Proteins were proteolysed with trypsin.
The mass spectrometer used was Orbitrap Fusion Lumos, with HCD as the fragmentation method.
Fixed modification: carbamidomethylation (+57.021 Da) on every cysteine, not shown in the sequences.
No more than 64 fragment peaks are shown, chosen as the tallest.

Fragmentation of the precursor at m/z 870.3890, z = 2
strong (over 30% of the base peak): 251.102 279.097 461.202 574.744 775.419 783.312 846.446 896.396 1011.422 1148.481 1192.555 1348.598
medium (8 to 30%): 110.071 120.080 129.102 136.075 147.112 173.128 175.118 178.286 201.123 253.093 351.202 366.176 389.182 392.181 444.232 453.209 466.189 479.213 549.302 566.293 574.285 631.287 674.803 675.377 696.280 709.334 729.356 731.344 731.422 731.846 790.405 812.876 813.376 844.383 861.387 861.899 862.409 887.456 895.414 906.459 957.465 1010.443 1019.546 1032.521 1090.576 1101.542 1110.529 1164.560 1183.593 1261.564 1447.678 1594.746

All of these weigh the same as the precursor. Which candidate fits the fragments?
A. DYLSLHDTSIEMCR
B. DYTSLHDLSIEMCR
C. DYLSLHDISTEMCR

Pick C, DYLSLHDISTEMCR. Match counts for b and y ions: 17 for A, 5 for B and 20 for C.

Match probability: 0.99
Peak labels: 110.071 (immonium H), 136.075 (immonium Y), 173.128 (int LS-CO), 175.118 (y1), 201.123 (int LS), 251.102 (a2), 253.093 (int HD), 279.097 (b2), 366.176 (int LHD), 392.181 (b3), 453.209 (int SLHD), 461.202 (b4-H2O), 466.189 (y3), 479.213 (b4), 574.285 (b5-H2O), 574.744 (y9++), 631.287 (y10++), 674.803 (y11++), 696.280 (y5), 729.356 (b6), 731.344 (y12++), 731.846 (y12++ M+1), 783.312 (y6), 812.876 (y13++), 844.383 (b7), 861.387 (precursor-H2O++), 896.396 (y7), 957.465 (b8), 1011.422 (y8), 1148.481 (y9), 1261.564 (y10), 1348.598 (y11)